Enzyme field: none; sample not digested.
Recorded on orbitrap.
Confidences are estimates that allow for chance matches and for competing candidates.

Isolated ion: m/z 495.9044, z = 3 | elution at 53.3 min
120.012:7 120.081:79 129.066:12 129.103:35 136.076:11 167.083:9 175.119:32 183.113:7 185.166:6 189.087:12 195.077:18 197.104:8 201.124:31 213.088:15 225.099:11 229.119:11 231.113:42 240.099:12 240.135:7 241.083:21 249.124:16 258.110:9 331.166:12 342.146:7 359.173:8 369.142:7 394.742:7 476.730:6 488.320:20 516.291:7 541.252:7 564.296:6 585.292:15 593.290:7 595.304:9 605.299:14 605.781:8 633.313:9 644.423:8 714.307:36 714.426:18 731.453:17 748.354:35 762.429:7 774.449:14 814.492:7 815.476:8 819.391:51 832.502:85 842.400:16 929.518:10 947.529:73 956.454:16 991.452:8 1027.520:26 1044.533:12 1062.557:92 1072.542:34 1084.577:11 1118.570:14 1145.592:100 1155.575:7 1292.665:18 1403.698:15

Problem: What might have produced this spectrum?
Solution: EFM[+15.9949]DDTSRSIIR, 0.99

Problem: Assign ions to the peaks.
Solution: 175.119 y1 | 488.320 y4 | 644.423 y5 | 731.453 y6 | 832.502 y7 | 947.529 y8 | 1062.557 y9 | 605.299 y10 2+ | 714.426 y6-NH3 | 814.492 y7-H2O | 815.476 y7-NH3 | 929.518 y8-H2O | 1145.592 y10-CH4SO | 1292.665 y11-CH4SO | 249.124 a2 | 120.081 imm F

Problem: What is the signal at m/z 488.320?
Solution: m/z 488.320: y4, the last 4 residues (SIIR), charge 1+.